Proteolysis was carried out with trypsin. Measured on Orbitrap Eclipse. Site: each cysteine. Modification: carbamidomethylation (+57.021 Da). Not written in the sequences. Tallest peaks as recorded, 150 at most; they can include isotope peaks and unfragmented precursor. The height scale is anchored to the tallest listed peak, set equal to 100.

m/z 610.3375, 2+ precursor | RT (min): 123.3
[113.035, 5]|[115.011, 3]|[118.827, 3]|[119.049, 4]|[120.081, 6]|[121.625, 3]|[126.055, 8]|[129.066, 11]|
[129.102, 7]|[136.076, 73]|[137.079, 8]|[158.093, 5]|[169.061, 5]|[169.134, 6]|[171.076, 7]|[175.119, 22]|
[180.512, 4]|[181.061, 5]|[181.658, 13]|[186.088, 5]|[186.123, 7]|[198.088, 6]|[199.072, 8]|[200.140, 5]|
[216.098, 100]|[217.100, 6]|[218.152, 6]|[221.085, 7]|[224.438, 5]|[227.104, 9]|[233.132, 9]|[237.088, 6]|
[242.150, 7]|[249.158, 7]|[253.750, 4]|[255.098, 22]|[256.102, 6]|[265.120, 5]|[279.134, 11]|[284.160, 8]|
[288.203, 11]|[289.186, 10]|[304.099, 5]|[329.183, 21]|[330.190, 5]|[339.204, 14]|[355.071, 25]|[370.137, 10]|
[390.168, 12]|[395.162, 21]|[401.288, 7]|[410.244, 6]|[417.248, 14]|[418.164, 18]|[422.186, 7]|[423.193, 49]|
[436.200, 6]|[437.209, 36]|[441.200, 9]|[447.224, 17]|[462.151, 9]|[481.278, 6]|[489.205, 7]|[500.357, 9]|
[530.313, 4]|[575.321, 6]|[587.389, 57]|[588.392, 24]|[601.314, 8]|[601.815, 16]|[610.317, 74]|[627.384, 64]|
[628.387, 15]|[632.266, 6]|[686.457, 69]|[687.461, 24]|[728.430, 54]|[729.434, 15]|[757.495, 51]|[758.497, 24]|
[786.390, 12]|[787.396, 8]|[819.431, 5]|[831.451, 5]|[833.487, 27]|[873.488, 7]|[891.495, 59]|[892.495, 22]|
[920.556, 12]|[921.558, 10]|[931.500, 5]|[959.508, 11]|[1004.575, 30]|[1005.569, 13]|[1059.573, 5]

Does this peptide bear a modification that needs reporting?
No reportable modification.

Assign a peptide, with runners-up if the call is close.
1) TNLYTPLQAAK | very strong

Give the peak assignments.
218.152 y2, 289.186 y3, 417.248 y4, 627.384 y6, 728.430 y7, 891.495 y8, 1004.575 y9, 216.098 b2, 329.183 b3, 931.500 b8, 129.102 y1-H2O, 200.140 y2-H2O, 873.488 y8-H2O, 198.088 b2-H2O, 199.072 b2-NH3, 601.815 precursor-NH3++, 339.204 internal PLQ, 410.244 internal PLQA, 481.278 internal PLQAA, 136.076 imm Y, 137.079 imm Y iso1, 217.100 b2 iso1, 628.387 y6 iso1, 729.434 y7 iso1, 892.495 y8 iso1

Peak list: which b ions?
b2, b3 and b8.

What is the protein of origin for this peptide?
Large ribosomal subunit protein uL1 (rplA, P9WHC7), residues 18 to 28.

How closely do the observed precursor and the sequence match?
The calculated value is m/z 610.3377, and the resulting error is -0.3 ppm.

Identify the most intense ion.
Peak m/z 216.098 -> b2: the first 2 residues (TN), charge 1+.